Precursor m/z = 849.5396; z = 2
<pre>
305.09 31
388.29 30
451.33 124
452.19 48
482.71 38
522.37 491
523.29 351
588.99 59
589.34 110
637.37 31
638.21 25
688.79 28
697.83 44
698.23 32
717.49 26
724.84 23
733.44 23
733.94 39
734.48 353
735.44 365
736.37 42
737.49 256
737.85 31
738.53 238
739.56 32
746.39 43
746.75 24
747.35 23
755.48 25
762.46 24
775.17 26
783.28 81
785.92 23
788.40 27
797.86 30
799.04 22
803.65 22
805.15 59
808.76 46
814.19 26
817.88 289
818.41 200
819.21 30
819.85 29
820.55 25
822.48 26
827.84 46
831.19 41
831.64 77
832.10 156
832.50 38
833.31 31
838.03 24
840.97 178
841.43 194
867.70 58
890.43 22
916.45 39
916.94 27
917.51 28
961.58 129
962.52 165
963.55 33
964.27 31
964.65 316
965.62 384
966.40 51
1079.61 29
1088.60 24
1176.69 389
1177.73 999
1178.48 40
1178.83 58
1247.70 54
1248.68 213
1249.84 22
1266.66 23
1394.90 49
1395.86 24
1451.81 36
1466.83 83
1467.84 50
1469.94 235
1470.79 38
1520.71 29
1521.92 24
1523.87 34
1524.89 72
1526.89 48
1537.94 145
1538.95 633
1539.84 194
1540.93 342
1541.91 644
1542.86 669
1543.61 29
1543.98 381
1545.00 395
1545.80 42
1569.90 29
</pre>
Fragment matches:
451.33 y(1)+
522.37 y(2)+
637.37 y(3)+
734.48 y(4)+
961.58 y(6)+
737.49 b(1)+
964.65 b(3)+
1176.69 b(5)+
589.34 b(5)++
1247.70 b(6)+
717.49 y(4)-NH3+
841.43 precursor-NH3++
452.19 y(1)+ 13C
Candidate: [TMTpro]-K[TMTpro]LNPDAK[TMTpro]
Reliability: 0.85
Also possible: other - 0.15
Modifications: a TMTpro tag on the N-terminus, a TMTpro tag on K1 and a TMTpro tag on K7; Molecular formula: C58[13C]21H135N13[15N]6O20; Monoisotopic mass: 1697.0657 Da; Share of listed intensity explained: 21%; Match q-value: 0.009; Source protein: Phosphate-binding protein (KY5_3809, A0A291QBG6); Measured neutral mass: 1697.065 Da; Stretches of unproven order: L2-N3

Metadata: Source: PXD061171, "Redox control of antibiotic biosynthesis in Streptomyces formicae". Sample species: Streptomyces formicae. Recorded for this sample: material: whole-cell biomass; medium: SFM agar; time: 5 days growth. The protease used was trypsin. Fragmentation by CID; spectra measured on Orbitrap Eclipse. Fragment masses are of low resolution, good to about 0.5 m/z.